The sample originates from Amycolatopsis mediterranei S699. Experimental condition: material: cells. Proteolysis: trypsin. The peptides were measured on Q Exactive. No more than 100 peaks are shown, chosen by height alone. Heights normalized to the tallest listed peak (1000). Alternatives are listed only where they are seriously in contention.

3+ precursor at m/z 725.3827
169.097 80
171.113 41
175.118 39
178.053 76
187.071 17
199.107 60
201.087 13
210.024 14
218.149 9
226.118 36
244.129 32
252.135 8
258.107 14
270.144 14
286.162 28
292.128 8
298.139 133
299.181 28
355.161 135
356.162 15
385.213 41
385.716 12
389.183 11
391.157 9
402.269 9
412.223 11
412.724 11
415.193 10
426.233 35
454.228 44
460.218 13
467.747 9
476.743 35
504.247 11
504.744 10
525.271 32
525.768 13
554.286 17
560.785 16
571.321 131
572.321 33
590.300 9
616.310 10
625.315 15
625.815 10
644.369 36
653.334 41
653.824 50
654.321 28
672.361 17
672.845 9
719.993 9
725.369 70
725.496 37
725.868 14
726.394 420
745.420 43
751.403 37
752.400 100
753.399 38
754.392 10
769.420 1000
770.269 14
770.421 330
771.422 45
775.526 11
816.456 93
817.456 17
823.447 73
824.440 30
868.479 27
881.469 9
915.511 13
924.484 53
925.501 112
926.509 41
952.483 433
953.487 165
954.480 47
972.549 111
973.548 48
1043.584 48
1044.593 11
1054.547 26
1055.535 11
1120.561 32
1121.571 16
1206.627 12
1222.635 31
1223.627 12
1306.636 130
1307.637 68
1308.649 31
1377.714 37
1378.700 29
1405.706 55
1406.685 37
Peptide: AARPQEVAEPAEGVPTPAVER
Est. probability: 0.90
PTMs: none
Calculated monoisotopic mass: 2173.1127 Da
Precursor error: +6.2 ppm
Matched intensity: 74%
Bonds covered: 13 of 20
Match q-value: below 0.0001
Protein match: RNA polymerase sigma-70 factor, ECF subfamily protein (RAM_31165, A0A9R0P1R3)
Position in protein: 122-142
Species: Amycolatopsis mediterranei
Observed mass: 2173.126 Da
Residues the ladder does not order: A1-R3, P4-E6, P17-E20
Peak annotations: [(169.097, "internal-PA"), (171.113, "internal-VA"), (175.118, "y(1)"), (187.071, "internal-EG"), (199.107, "internal-PT"), (201.087, "internal-AE"), (226.118, "internal-PQ"), (252.135, "internal-TPA-18"), (258.107, "internal-QE"), (270.144, "internal-TPA"), (286.162, "y(5)^2"), (298.139, "internal-AEP"), (299.181, "b(3)"), (355.161, "internal-PQE"), (356.162, "internal-PQE 13C"), (385.213, "y(7)^2"), (385.716, "y(7)^2 13C"), (412.223, "b(8)^2"), (412.724, "b(8)^2 13C"), (426.233, "y(8)-17^2"), (454.228, "internal-PQEV"), (467.747, "b(9)-18^2"), (476.743, "b(9)^2"), (525.271, "b(10)^2"), (525.768, "b(10)^2 13C"), (554.286, "y(5)-17"), (560.785, "b(11)^2"), (571.321, "y(5)"), (572.321, "y(5) 13C"), (616.310, "b(12)-18^2"), (625.315, "b(12)^2"), (625.815, "b(12)^2 13C"), (653.334, "b(6)"), (653.824, "b(13)^2"), (654.321, "b(13)^2 13C"), (672.361, "y(6)"), (751.403, "y(7)-18"), (752.400, "b(7)"), (753.399, "b(7) 13C"), (769.420, "y(7)"), (770.421, "y(7) 13C"), (771.422, "y(7) 13C2"), (823.447, "b(8)"), (868.479, "y(8)"), (924.484, "a(9)"), (925.501, "y(9)"), (926.509, "y(9) 13C"), (952.483, "b(9)"), (953.487, "b(9) 13C"), (1054.547, "y(10)"), (1120.561, "b(11)"), (1121.571, "b(11) 13C"), (1222.635, "y(12)"), (1306.636, "b(13)"), (1307.637, "b(13) 13C"), (1308.649, "b(13) 13C2"), (1377.714, "a(14)"), (1405.706, "b(14)")]